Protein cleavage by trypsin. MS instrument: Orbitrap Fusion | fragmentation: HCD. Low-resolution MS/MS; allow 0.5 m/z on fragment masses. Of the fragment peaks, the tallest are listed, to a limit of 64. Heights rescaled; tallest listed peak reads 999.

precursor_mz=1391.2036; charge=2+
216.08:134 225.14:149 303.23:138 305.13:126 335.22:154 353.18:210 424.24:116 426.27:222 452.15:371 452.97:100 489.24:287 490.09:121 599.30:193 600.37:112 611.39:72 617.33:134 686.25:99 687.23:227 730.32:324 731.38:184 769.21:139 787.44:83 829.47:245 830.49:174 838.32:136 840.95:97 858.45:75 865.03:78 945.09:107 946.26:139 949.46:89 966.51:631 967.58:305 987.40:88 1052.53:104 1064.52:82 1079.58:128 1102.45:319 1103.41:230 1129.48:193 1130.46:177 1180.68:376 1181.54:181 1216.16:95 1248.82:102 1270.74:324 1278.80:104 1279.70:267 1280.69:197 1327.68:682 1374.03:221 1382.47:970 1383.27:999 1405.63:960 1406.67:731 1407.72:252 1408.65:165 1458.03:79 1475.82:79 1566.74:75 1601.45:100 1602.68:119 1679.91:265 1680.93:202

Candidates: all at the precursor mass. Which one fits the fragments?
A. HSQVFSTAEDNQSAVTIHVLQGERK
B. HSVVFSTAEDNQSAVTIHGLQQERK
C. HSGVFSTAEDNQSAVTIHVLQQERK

The answer is A, HSQVFSTAEDNQSAVTIHVLQGERK. Tally of matched b and y ions: 23 for A, 5 for B and 4 for C.

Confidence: 0.99
Assignments: b2 (225.14); y2 (303.23); b3 (353.18); a4 (424.24); b4 (452.15); b4 M+1 (452.97); y4 (489.24); y4 M+1 (490.09); b5 (599.30); y5 (617.33); b6 (686.25); y6 (730.32); y6 M+1 (731.38); b7 (787.44); y7 (829.47); y15++ (840.95); b8 (858.45); y8-NH3 (949.46); y8 (966.51); y8 M+1 (967.58); b9 (987.40); y9 (1079.58); b10 (1102.45); b10 M+1 (1103.41); y10 (1180.68); y10 M+1 (1181.54); y11 (1279.70); y11 M+1 (1280.69); p-H2O++ (1382.47); y15 (1679.91); y15 M+1 (1680.93)